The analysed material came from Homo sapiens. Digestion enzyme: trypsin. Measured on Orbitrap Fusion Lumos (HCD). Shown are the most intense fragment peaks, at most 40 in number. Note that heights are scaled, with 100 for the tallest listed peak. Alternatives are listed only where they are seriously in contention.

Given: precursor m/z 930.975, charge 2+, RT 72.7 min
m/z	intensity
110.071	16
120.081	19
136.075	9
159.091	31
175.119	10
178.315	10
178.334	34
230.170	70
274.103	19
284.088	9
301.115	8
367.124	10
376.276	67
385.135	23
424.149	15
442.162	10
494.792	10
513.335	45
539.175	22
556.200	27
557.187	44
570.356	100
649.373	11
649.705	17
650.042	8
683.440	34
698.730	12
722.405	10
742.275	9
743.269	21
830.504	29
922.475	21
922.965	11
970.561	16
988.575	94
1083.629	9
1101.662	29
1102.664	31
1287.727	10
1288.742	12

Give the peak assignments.
ion	m/z
H immonium	110.07
F immonium	120.08
W immonium	159.09
cleaved tag	230.17
internal GDT	274.10
b3-NH3	284.09
b3	301.12
y1	376.28
b4-NH3	385.14
b5-NH3	442.16
y7^2	494.79
y2	513.34
b6-H2O	556.20
b6-NH3	557.19
y3	570.36
y4	683.44
b7-H2O	742.28
b7-NH3	743.27
y5	830.50
y7-H2O	970.56
y7	988.58
y8	1101.66
y8 iso1	1102.66

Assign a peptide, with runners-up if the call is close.
QGDTGDWIGTFLGHK[+229.1629], 99%